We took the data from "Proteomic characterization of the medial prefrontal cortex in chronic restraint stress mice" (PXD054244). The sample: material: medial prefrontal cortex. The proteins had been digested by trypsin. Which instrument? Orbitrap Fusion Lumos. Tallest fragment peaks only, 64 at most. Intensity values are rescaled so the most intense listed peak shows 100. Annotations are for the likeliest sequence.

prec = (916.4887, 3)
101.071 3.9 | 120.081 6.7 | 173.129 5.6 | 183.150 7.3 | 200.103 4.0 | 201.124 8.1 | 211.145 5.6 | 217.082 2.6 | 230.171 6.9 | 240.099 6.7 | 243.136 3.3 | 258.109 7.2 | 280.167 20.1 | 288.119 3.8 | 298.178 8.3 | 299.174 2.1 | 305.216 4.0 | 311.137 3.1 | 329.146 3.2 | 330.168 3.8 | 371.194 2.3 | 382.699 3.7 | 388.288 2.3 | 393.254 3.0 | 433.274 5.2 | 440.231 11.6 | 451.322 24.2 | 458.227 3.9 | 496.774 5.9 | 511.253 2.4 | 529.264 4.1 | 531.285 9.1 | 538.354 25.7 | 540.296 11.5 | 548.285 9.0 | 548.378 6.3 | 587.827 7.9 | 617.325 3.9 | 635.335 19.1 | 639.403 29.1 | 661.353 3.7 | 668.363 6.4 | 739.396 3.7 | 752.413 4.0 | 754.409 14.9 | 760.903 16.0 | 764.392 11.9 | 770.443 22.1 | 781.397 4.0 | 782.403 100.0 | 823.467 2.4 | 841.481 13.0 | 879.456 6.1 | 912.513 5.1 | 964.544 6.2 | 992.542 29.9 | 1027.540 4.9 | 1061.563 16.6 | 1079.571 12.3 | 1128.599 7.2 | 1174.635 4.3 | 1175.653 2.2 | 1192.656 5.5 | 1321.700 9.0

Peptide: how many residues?
20 residues.

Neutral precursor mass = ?
From (m/z − 1.00728) × 3 we get 2746.444 Da.

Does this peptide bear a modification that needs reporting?
Yes. Modification list: a TMTpro tag on the N-terminus and a TMTpro tag on K20.

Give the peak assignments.
101.071: immonium Q
120.081: immonium F
173.129: IS-CO internal
183.150: PI-CO internal
200.103: QA internal
201.124: IS internal
211.145: PI internal
217.082: TD internal
240.099: EQ-H2O internal
243.136: LE internal
258.109: EQ internal
280.167: PIS-H2O internal
288.119: TDA internal
298.178: PIS internal
299.174: QAV internal
305.216: intact tag
311.137: EQA-H2O internal
329.146: EQA internal
330.168: SLE internal
371.194: LEQ internal
433.274: b1
451.322: y1
458.227: SLEQ internal
538.354: y2
617.325: b3-H2O
635.335: b3
639.403: y3
668.363: PISLEQ internal
754.409: a4
764.392: b4-H2O
770.443: y4
782.403: b4
823.467: y5-H2O
841.481: y5
879.456: b5
912.513: y6
964.544: a6
992.542: b6
1027.540: y7
1061.563: b7-H2O
1079.571: b7
1128.599: y8
1192.656: b8
1321.700: b9

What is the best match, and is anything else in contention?
(tmtpro)-QDSFPISLEQAVTDAAMTSK(tmtpro) (99%)

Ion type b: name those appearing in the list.
b1, b3, b4, b5, b6, b7, b8 and b9.